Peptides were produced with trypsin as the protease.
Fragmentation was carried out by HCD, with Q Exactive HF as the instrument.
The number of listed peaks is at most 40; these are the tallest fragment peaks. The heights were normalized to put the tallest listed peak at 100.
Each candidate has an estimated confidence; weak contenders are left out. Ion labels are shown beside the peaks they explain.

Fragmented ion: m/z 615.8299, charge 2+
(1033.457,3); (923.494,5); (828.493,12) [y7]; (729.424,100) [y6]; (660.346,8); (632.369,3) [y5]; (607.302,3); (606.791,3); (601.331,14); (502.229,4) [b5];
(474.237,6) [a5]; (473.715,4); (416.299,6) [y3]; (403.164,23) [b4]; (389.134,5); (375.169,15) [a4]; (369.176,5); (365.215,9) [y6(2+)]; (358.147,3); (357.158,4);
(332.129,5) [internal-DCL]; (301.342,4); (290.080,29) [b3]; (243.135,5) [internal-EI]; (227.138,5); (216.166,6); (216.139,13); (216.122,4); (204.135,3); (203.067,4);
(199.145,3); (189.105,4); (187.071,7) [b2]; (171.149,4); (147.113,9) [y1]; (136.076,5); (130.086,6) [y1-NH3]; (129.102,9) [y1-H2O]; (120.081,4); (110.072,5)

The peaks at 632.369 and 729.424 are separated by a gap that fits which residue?
The separation is 97.055, consistent with proline (P) at residue mass 97.053.

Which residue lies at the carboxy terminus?
Lysine, i.e. K.

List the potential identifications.
ADCLVPSEIRK
ID confidence: high

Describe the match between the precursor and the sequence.
Referenced to the computed m/z of 615.8292, the error is +1.2 ppm.

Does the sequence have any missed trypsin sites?
1 in total, after R10.

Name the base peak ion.
Peak m/z 729.424 -> y6: the last 6 residues (PSEIRK), charge 1+.

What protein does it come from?
Septin-5 (Septin5, Q9Z2Q6), residues 191 to 201 (other genes whose proteins hold it: 1).